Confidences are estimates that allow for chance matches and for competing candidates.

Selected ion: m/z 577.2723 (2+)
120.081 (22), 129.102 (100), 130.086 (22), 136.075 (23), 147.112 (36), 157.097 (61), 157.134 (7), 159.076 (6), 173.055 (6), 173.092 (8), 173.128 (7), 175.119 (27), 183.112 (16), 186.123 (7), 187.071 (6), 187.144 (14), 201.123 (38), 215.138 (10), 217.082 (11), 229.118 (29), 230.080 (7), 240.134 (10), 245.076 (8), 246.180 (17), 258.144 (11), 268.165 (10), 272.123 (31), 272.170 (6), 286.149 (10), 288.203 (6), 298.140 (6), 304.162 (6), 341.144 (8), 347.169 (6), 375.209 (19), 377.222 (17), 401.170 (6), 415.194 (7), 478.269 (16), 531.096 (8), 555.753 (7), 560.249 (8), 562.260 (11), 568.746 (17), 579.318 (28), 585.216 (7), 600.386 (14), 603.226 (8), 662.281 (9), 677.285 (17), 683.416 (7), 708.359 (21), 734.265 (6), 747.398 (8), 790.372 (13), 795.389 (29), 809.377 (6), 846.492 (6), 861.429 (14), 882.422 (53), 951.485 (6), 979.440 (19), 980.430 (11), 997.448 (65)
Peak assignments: 129.102 -> a(1), 997.448 -> y(9), 157.097 -> b(1), 882.422 -> y(8), 147.112 -> y(1), 272.123 -> b(2), 795.389 -> y(7), 579.318 -> y(5), 130.086 -> y(1)-NH3, 708.359 -> y(6), 979.440 -> y(9)-H2O, 246.180 -> y(2), 377.222 -> y(3), 478.269 -> y(4), 980.430 -> y(9)-NH3, 217.082 -> int SE, 341.144 -> b(3)-H2O
Interpretation: [+43.0058]-LDSSETTMVK, 0.99
Chemical formula: C46H80N12O20S; Share of listed intensity explained: 51%; Protein match: SUMO-activating enzyme subunit 1 (SAE1, Q9UBE0); Position in protein: 199-208; Taxon: Homo sapiens; Observed mass: 1152.530 Da; Residues the ladder does not order: none

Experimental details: The sample was sourced from Homo sapiens. The sample: run type: fraction series; strain: HEK293; material: cells; dose: 250 µg peptide; fraction: 01. Proteins were cut into peptides with trypsin. For these spectra the fragmentation method was HCD.